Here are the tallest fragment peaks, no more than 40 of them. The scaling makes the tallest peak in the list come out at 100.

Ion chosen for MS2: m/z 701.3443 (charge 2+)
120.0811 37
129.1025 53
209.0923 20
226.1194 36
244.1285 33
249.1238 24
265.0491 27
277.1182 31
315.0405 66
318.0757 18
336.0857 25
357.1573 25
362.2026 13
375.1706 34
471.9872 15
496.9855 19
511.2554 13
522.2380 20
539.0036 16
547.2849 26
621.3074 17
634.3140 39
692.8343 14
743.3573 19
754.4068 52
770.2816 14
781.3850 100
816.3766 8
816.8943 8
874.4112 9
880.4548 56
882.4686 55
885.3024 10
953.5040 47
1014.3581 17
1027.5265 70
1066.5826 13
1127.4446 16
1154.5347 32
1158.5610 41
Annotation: 362.2026: y4, 547.2849: y6, 634.3140: y7, 781.3850: y8, 880.4548: y9, 1027.5265: y10, 1158.5610: y11, 244.1285: b2, 375.1706: b3, 522.2380: b4, 621.3074: b5, 129.1025: y1-H2O, 226.1194: b2-H2O, 357.1573: b3-H2O, 692.8343: p-NH3(2+), 120.0811: F immonium
Top hit: DKMFVFSGQSGAK - 0.99
Modified residues: none
Chemical formula: C62H96N16O19S
Theoretical neutral mass: 1400.6758 Da
Share of listed intensity explained: 52%
Cleavages seen: 7 of 12
Taxon: Homo sapiens
Observed mass: 1400.674 Da

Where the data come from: Taxon: Homo sapiens. Enzyme used for proteolysis: trypsin. Fragmentation by HCD.